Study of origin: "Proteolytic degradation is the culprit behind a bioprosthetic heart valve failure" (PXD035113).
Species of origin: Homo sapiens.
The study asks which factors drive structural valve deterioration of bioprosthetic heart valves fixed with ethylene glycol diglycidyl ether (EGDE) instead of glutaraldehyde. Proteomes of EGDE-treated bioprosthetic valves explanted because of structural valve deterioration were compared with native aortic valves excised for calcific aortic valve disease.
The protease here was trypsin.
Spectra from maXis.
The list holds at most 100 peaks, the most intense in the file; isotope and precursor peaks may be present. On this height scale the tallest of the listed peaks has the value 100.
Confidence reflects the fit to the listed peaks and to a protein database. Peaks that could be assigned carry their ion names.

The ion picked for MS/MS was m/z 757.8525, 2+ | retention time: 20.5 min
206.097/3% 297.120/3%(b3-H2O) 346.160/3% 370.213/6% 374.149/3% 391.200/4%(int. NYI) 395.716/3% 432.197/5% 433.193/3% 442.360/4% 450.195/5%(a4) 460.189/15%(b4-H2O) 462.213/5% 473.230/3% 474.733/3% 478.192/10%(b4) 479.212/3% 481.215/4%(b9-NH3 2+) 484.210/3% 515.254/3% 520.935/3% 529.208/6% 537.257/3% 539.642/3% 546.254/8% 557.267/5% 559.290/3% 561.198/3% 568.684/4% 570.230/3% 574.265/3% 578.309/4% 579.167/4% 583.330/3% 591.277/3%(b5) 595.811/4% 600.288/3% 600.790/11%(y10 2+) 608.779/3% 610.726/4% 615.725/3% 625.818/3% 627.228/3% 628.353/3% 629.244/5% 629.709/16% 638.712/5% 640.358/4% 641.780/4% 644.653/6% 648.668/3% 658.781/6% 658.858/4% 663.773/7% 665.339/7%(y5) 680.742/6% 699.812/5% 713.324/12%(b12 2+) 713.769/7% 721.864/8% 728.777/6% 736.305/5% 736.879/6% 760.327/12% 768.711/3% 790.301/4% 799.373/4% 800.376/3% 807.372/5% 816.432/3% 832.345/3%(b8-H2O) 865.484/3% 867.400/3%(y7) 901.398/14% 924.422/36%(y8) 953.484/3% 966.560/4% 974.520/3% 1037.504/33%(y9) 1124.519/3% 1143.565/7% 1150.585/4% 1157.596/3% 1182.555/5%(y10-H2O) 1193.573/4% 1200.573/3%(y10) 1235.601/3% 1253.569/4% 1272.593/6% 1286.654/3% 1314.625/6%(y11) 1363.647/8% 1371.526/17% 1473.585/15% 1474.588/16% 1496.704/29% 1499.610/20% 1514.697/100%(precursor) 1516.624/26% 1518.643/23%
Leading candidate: EANYIGSDKYFHA [99%]
Modified residues: none; Elemental formula: C69H95N17O22; Error: +4.4 ppm; Matched intensity: 35%; Order taken from the database: E1-A2, S7-D8, K9-H12